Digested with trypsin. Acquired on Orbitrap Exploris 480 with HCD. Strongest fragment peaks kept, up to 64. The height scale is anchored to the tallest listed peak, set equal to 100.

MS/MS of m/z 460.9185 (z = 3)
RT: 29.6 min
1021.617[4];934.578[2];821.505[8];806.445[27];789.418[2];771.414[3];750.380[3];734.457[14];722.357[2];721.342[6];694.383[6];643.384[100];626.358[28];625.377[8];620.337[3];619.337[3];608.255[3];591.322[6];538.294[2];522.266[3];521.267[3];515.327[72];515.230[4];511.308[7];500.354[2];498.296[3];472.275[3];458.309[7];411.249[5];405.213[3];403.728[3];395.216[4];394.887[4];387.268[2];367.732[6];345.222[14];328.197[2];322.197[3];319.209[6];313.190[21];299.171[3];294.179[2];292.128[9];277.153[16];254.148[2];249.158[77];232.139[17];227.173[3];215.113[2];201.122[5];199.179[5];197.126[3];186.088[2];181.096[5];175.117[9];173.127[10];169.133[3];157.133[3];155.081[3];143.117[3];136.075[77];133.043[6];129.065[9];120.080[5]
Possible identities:
1. AGAC(cam)SLSPHIVLR (fairly confident, 90%)
Formula: C59H101N19O17S | Precursor mass error: -0.5 ppm | Share of listed intensity explained: 13%
Identified fragments: 175.117 -> y1, 387.268 -> y3, 500.354 -> y4, 319.209 -> y5++, 734.457 -> y6, 367.732 -> y6++, 821.505 -> y7, 411.249 -> y7++, 934.578 -> y8, 1021.617 -> y9, 511.308 -> y9++, 591.322 -> y10++, 129.065 -> b2, 133.043 -> imm. C(cam)